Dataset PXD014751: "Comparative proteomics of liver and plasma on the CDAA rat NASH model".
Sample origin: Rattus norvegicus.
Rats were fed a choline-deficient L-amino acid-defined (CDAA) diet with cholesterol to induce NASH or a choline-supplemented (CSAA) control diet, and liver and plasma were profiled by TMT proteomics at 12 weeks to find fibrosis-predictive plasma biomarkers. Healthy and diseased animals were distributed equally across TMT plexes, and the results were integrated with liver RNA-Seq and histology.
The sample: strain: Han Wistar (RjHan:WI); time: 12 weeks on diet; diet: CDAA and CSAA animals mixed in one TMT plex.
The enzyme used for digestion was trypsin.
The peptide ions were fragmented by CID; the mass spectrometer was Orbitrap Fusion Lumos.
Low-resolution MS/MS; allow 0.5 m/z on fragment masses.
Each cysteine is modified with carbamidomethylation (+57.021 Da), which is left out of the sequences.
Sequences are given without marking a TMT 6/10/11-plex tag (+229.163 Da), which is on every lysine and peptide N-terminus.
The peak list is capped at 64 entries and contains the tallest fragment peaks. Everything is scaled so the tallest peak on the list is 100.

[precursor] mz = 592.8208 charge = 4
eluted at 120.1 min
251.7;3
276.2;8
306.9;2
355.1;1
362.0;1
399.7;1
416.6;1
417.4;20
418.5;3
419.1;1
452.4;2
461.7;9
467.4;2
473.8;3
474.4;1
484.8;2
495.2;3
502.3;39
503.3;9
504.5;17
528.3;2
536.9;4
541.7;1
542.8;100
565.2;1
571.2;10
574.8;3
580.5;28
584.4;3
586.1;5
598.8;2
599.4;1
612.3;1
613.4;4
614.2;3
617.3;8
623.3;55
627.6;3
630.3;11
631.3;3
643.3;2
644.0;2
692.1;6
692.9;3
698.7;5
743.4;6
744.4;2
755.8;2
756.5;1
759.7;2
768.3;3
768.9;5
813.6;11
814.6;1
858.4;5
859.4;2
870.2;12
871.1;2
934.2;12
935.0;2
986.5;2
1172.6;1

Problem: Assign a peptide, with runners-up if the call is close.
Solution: MKDLHLGEQDLQPETR (near certain)

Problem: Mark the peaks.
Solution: 276.2 is y2 | 502.3 is y4 | 251.7 is y4++ | 630.3 is y5 | 743.4 is y6 | 858.4 is y7 | 986.5 is y8 | 1172.6 is y10 | 643.3 is y11++ | 768.3 is y13++ | 417.4 is b3++ | 473.8 is b4++ | 627.6 is b7++ | 692.1 is b8++ | 461.7 is b8+++ | 504.5 is b9+++ | 813.6 is b10++ | 870.2 is b11++ | 580.5 is b11+++ | 934.2 is b12++ | 623.3 is b12+++ | 542.8 is b10+++ or b5++ | 503.3 is y4 13C | 631.3 is y5 13C | 744.4 is y6 13C | 859.4 is y7 13C

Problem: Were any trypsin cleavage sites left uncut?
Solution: Missed cleavage count: 1; located after K2.